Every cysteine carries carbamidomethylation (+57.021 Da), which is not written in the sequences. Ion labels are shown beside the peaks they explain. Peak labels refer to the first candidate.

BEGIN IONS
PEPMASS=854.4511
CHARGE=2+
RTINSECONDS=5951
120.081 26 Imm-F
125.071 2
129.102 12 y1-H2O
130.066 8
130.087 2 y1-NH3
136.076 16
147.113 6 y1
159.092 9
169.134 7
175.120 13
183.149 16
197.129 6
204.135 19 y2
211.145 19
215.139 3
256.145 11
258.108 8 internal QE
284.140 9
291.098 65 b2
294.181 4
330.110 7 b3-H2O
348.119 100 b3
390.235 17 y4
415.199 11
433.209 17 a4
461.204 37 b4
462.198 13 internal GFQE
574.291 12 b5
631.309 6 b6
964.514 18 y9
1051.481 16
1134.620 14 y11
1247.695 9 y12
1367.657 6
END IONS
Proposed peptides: {"[Formyl]-FDGILGLGFQEISVGK": 0.90}
Theoretical neutral mass: 1706.8879 Da | Precursor mass error: -0.2 ppm | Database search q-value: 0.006 | Observed mass: 1706.888 Da

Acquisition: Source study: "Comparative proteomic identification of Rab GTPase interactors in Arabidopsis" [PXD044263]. Origin (species): Arabidopsis thaliana. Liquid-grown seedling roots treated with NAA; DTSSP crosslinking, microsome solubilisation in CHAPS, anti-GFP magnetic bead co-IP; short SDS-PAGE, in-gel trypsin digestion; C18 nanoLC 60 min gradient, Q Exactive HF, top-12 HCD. Conditions of this sample: strain: Col-0; material: roots; treatment: naphthyl acetic acid; dose: 5 µM; time: 3 days after treatment (17 days growth); medium: 0.3x Murashige and Skoog, 1% sucrose, liquid; extract: anti-GFP co-immunoprecipitation of crosslinked microsomes. Protein digestion was performed with trypsin.